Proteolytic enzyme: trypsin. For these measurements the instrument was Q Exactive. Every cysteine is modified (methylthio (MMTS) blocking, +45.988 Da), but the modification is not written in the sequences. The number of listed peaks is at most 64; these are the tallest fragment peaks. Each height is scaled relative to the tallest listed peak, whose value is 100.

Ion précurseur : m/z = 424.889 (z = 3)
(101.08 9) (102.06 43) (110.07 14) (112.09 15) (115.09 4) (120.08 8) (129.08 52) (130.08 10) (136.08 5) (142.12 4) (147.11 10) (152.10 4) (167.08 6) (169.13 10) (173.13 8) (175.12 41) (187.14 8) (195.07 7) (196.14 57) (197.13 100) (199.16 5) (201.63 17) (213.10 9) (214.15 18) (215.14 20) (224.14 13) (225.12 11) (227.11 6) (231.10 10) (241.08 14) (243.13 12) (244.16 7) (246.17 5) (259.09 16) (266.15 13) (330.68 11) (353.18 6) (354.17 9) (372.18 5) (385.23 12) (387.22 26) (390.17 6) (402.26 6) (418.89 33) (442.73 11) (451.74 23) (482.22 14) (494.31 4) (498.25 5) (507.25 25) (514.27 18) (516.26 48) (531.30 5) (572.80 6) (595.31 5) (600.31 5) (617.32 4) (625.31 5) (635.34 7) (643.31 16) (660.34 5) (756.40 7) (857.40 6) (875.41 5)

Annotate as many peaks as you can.
mz,ion
175.12,y1 +R
402.26,y3 +AR
201.63,y3++
531.30,y4 +E
266.15,y4++
660.34,y5 +E
330.68,y5++
387.22,y6++ +L
451.74,y7++ +E
516.26,y8++ +E
572.80,y9++ +I
385.23,y3-NH3
514.27,y4-NH3
643.31,y5-NH3
756.40,y6-NH3
442.73,y7-H2O++
507.25,y8-H2O++
224.14,b2-H2O
225.12,b2-NH3
353.18,b3-H2O
354.17,b3-NH3
482.22,b4-H2O
595.31,b5-H2O
214.15,a2
418.89,precursor-H2O+++
231.10,internal-EE-CO
259.09,internal-EE
372.18,internal-IEE
102.06,Imm-E
112.09,Imm-R-NH3

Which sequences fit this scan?
QIEELEEARR
How sure: 0.99

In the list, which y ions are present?
y1, y3, y4, y5, y6, y7, y8 and y9.